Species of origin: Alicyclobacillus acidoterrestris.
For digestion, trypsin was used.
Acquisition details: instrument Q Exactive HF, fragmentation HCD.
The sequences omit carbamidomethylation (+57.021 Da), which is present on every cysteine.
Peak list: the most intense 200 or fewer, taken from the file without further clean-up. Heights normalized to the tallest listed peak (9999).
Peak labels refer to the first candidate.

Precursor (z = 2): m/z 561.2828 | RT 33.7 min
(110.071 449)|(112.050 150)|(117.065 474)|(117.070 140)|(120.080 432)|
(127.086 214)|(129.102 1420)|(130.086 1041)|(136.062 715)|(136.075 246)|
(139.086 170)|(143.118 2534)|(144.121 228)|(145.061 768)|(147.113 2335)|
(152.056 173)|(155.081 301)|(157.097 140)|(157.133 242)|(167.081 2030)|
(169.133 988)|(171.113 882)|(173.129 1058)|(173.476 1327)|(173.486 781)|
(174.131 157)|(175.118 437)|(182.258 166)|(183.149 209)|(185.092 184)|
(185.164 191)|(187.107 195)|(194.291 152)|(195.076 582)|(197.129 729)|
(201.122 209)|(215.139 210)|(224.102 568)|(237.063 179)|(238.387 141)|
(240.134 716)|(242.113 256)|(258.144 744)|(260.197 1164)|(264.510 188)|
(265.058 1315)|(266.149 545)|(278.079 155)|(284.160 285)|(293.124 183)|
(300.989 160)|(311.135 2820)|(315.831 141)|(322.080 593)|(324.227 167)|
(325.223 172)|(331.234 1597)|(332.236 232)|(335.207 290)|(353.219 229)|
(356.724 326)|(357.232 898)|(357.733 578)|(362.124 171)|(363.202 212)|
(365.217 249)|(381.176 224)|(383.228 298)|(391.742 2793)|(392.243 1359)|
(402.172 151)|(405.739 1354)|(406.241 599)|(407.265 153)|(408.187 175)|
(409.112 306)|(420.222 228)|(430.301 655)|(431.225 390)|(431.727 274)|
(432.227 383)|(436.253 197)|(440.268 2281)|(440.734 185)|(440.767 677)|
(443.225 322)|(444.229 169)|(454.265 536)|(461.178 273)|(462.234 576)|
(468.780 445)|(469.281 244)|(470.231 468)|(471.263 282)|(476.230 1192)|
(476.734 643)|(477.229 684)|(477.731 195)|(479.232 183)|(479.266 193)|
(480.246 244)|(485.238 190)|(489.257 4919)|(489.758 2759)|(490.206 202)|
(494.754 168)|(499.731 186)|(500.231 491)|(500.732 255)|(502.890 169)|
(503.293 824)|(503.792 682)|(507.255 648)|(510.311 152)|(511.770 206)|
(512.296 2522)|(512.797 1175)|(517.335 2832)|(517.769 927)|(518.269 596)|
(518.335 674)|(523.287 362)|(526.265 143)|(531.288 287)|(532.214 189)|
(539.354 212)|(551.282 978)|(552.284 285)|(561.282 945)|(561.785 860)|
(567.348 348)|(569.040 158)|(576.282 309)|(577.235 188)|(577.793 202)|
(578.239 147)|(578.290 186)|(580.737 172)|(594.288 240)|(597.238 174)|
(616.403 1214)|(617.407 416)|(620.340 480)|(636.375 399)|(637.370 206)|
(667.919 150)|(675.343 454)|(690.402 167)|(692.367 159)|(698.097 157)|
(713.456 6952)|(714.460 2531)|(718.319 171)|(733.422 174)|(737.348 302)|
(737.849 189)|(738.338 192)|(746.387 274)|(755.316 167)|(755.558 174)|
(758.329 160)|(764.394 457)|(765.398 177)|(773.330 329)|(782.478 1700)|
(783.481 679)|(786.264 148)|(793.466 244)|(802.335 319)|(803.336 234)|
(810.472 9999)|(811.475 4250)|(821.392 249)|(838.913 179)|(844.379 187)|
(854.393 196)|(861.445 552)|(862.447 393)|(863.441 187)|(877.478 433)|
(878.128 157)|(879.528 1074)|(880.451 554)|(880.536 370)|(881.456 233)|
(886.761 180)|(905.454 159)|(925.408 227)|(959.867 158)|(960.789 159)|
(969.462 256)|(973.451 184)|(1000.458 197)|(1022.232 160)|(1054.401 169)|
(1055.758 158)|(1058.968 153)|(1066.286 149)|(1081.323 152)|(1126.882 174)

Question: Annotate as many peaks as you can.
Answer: y1 147.113, y2 260.197, y3 331.234, y4 430.301, y5 517.335, y6 616.403, y7 713.456, y7²⁺ 357.232, y8 880.451, y8²⁺ 440.734, y9²⁺ 489.257, y10²⁺ 517.769, b2 145.061, b3 242.113, b4 409.112, y1-H2O 129.102, y1-NH3 130.086, y8-H3PO4 782.478, y8-H3PO4²⁺ 391.742, y9-H3PO4 879.528, y9-H3PO4²⁺ 440.268, y10-H3PO4²⁺ 468.780, b3-H2O 224.102, b4-H3PO4 311.135, b5-H3PO4 408.187, b6-H3PO4 507.255, b7-H3PO4 594.288, b8-H2O 773.330, b9-H3PO4 764.394, b10-H3PO4 877.478, a2 117.065, precursor-H3PO4²⁺ 512.296, precursor²⁺ 561.282, int(GP-CO) 127.086, int(VA-CO) 143.118, int(GP) 155.081, int(PV-CO) 169.133, int(VA) 171.113, int(VS) 187.107, int(PV) 197.129, int(PS[Phospho]-CO) 237.063, int(SVA-H2O) 240.134, int(SVA) 258.144, int(PS[Phospho]) 265.058, int(PVS-H2O) 266.149, int(PVS) 284.160, int(GPS[Phospho]) 322.080, int(PVSV) 383.228, int(PVSVA) 454.265, int(PS[Phospho]PV) 461.178, int(PVSVAL) 567.348, int(VA-CO) M+1 144.121, y3 M+1 332.236, y7²⁺ M+1 357.733, y8-H3PO4²⁺ M+1 392.243, y9-H3PO4²⁺ M+1 440.767, y10-H3PO4²⁺ M+1 469.281, y9²⁺ M+1 489.758, precursor-H3PO4²⁺ M+1 512.797, y10²⁺ M+1 518.269, y5 M+1 518.335, precursor²⁺ M+1 561.785, y6 M+1 617.407, y7 M+1 714.460, b9-H3PO4 M+1 765.398, y8-H3PO4 M+1 783.481, y9-H3PO4 M+1 880.536, y8 M+1 881.456

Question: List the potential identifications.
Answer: SGPS[Phospho]PVSVALK
Confidence: 99%

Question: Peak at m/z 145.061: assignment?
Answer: That's b2 at m/z 145.061, in other words the first 2 residues (SG), charge 1+.